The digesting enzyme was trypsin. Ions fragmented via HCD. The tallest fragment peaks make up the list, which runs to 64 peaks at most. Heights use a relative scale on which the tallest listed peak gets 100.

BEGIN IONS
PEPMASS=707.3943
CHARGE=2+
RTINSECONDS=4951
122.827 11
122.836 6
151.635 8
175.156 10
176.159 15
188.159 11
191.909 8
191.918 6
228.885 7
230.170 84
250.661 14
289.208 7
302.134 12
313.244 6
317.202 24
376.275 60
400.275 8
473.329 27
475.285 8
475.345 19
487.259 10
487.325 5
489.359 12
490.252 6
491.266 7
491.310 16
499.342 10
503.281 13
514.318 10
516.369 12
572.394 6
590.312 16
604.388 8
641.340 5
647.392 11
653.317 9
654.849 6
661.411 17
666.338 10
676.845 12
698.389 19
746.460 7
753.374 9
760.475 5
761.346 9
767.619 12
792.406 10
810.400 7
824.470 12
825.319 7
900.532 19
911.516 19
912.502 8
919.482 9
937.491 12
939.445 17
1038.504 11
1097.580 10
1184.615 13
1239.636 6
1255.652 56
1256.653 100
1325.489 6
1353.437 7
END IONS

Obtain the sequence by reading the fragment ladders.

The precursor at m/z 707.3943 with charge 2+ has a neutral mass of 1412.774 Da.

Beginning at water plus a proton (19.018), read the y ions from the C-terminus:
y1 376.275: +357.257 = K(+229.16)
y2 475.345: +99.070 = V
y3 604.388: +129.043 = E
y4 661.411: +57.023 = G
y5 824.470: +163.059 = Y
y6 911.516: +87.046 = S
y7 1097.580: +186.064 = W
Subtracting the last y ion from MH+: 316.20 = S with the terminal +229.16

Starting from a proton (1.007), the b series reads from the N-terminus:
b1 317.202: +316.195 = S with the terminal +229.16
b2 503.281: +186.079 = W
b3 590.312: +87.031 = S
b4 753.374: +163.062 = Y
b5 810.400: +57.026 = G
b6 939.445: +129.045 = E
b7 1038.504: +99.059 = V
What is left from the last b ion to MH+ less water: 357.27 = K(+229.16)

(+229.16)-SWSYGEVK(+229.16) is the matched peptide, and its calculated mass is 1412.771 Da.

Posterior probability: 99%
Annotated peaks: 230.170 = tag ion, 376.275 = y1, 317.202 = b1, 475.345 = y2, 911.516 = y6, 698.389 = prec-H2O^2+, 939.445 = b6, 661.411 = y4, 590.312 = b3, 503.281 = b2, 824.470 = y5, 1038.504 = b7, 1097.580 = y7, 753.374 = b4, 475.285 = a2, 604.388 = y3, 289.208 = a1, 810.400 = b5